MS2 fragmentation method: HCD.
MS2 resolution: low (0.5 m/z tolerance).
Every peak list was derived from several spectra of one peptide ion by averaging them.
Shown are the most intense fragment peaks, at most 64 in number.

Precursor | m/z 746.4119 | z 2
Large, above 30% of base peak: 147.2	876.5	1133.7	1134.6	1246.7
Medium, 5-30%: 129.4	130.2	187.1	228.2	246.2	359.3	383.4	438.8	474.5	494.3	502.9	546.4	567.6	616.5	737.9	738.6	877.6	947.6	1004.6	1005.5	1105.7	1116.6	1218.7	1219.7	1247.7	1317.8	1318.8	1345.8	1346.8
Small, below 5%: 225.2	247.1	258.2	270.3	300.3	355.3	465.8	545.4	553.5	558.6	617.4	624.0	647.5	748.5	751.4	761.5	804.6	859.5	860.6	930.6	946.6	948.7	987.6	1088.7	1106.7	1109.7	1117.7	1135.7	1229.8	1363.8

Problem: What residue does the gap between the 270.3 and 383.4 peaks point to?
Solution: Delta = 113.1; match: leucine or isoleucine (L/I) (residue mass 113.1).

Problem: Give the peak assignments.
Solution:
147.2  y1
246.2  y2
359.3  y3
545.4  y5
616.5  y6
1109.7  y10
270.3  b2
383.4  b3
546.4  b4
647.5  b5
761.5  b6
876.5  b7
947.6  b8
1004.6  b9
1133.7  b10
1246.7  b11
1345.8  b12
130.2  y1-NH3
228.2  y2-H2O
859.5  b7-NH3
930.6  b8-NH3
987.6  b9-NH3
1116.6  b10-NH3
1229.8  b11-NH3
355.3  a3
1105.7  a10
1218.7  a11
1317.8  y12-H2O or a12
617.4  y6 13C
860.6  b7-NH3 13C
877.6  b7 13C
948.7  b8 13C
1005.5  b9 13C
1117.7  b10-NH3 13C
1134.6  b10 13C
1247.7  b11 13C
1346.8  b12 13C

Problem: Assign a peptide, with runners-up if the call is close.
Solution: {"RLIYTNDAGEIVK": "very high"}